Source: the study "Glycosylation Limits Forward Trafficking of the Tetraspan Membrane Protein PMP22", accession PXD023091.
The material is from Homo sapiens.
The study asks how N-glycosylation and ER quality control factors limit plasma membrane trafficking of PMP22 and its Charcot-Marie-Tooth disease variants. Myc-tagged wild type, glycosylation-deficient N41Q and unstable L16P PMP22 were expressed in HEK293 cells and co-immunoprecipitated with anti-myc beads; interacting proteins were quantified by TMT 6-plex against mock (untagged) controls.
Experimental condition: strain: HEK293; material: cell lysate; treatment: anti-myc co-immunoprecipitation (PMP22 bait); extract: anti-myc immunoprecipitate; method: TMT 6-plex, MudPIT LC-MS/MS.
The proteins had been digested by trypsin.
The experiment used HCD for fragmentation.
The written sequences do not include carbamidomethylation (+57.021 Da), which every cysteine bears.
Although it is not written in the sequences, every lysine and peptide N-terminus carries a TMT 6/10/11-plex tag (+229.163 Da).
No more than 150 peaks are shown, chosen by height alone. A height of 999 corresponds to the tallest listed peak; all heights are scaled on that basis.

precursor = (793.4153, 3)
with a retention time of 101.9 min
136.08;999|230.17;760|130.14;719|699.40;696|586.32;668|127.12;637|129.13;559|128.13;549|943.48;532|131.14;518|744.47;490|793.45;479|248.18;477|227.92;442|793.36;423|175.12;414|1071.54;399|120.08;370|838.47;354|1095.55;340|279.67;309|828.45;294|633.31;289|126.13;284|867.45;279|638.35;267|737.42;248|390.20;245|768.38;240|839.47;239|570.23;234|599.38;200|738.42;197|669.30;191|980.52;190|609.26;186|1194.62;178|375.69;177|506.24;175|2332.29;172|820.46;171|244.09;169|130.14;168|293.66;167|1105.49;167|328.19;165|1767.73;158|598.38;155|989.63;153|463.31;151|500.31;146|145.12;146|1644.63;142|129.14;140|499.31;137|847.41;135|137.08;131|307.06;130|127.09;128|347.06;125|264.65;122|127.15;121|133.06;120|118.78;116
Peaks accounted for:
m/z 175.12: y1 +R
m/z 506.24: y4 +AME
m/z 669.30: y5 +Y
m/z 768.38: y6 +V
m/z 867.45: y7 +V
m/z 980.52: y8 +L
m/z 1095.55: y9 +D
m/z 1194.62: y10 +V
m/z 390.20: b1 +C
m/z 586.32: b3 +PV
m/z 699.40: b4 +L
m/z 828.45: b5 +E
m/z 943.48: b6 +D
m/z 1071.54: b7 +Q
m/z 375.69: y6-H2O²⁺
m/z 244.09: int DQ
m/z 328.19: int LVD
m/z 136.08: imm. Y
m/z 230.17: intact tag
m/z 126.13: reporter ion
m/z 127.12: reporter ion
m/z 128.13: reporter ion
m/z 129.13: reporter ion
m/z 129.14: reporter ion
m/z 130.14: reporter ion
m/z 130.14: reporter ion
m/z 131.14: reporter ion
m/z 137.08: imm. Y isotope
Shortlist: {"CPVLEDQLVDLVVYAMER": "99%"}
Modified residues: only the fixed ones | Calculated monoisotopic mass: 2377.2224 Da | Error: +0.7 ppm | Backbone bonds with an ion: 14 of 17 | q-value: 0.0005 | Order not fixed by the main ion series: P2-V3, A15-E17